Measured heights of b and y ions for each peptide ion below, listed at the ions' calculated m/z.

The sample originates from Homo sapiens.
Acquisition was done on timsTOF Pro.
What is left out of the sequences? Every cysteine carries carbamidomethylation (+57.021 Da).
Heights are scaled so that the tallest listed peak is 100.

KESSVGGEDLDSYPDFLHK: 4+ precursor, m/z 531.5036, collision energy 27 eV
#1 (266.142, 44) [b5++]
#2 (345.177, 39) [b3+]
#3 (378.706, 64) [y6++]
#4 (432.209, 45) [b4+]
#5 (445.199, 41) [b9++]
#6 (460.237, 91) [y7++]
#7 (531.277, 22) [b5+]
#8 (544.324, 49) [y4+]
#9 (561.267, 100) [y9++]
#10 (645.320, 37) [b7+]
#11 (659.351, 43) [y5+]
#12 (756.404, 46) [y6+]
#13 (774.363, 26) [b8+]
#14 (889.390, 35) [b9+]
#15 (919.467, 22) [y7+]
#16 (1006.499, 37) [y8+]
#17 (1121.526, 19) [y9+]

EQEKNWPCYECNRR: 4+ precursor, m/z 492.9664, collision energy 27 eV
#1 (331.220, 45) [y2+]
#2 (367.672, 39) [y5++]
#3 (445.263, 30) [y3+]
#4 (449.203, 60) [y6++]
#5 (515.246, 14) [b4+]
#6 (529.219, 56) [y7++]
#7 (577.745, 85) [y8++]
#8 (605.294, 37) [y4+]
#9 (727.806, 100) [y10++]
#10 (856.375, 24) [y12++]

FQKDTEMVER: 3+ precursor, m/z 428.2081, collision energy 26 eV
#1 (403.230, 84) [y3+]
#2 (404.229, 83) [b3+]
#3 (490.231, 54) [b8++]
#4 (519.256, 36) [b4+]
#5 (534.270, 100) [y4+]
#6 (620.304, 76) [b5+]
#7 (663.313, 60) [y5+]
#8 (749.346, 47) [b6+]
#9 (764.361, 44) [y6+]
#10 (879.388, 60) [y7+]
#11 (880.387, 44) [b7+]

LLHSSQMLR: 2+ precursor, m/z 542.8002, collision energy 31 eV
#1 (288.203, 30) [y2+]
#2 (364.234, 61) [b3+]
#3 (419.243, 19) [y3+]
#4 (451.266, 18) [b4+]
#5 (547.302, 37) [y4+]
#6 (634.334, 61) [y5+]
#7 (666.357, 19) [b6+]
#8 (721.366, 100) [y6+]
#9 (797.397, 14) [b7+]
#10 (858.425, 57) [y7+]
#11 (971.509, 25) [y8+]

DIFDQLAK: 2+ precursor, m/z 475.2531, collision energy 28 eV
#1 (331.234, 100) [y3+]
#2 (459.293, 34) [y4+]
#3 (574.320, 67) [y5+]
#4 (721.388, 89) [y6+]
#5 (834.472, 8) [y7+]

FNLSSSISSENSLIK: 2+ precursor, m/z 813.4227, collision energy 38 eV
#1 (262.119, 54) [b2+]
#2 (375.203, 59) [b3+]
#3 (462.235, 57) [b4+]
#4 (549.267, 100) [b5+]
#5 (574.356, 40) [y5+]
#6 (636.299, 66) [b6+]
#7 (703.398, 34) [y6+]
#8 (749.383, 40) [b7+]
#9 (790.430, 40) [y7+]
#10 (877.463, 68) [y8+]
#11 (990.547, 40) [y9+]
#12 (1052.490, 52) [b10+]
#13 (1077.579, 45) [y10+]
#14 (1164.611, 47) [y11+]
#15 (1251.643, 28) [y12+]

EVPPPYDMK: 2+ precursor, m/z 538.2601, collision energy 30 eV
#1 (229.118, 53) [b2+]
#2 (278.153, 74) [y2+]
#3 (556.244, 58) [y4+]
#4 (653.296, 100) [y5+]
#5 (750.349, 53) [y6+]
#6 (798.367, 52) [b7+]
#7 (847.402, 85) [y7+]
#8 (929.407, 52) [b8+]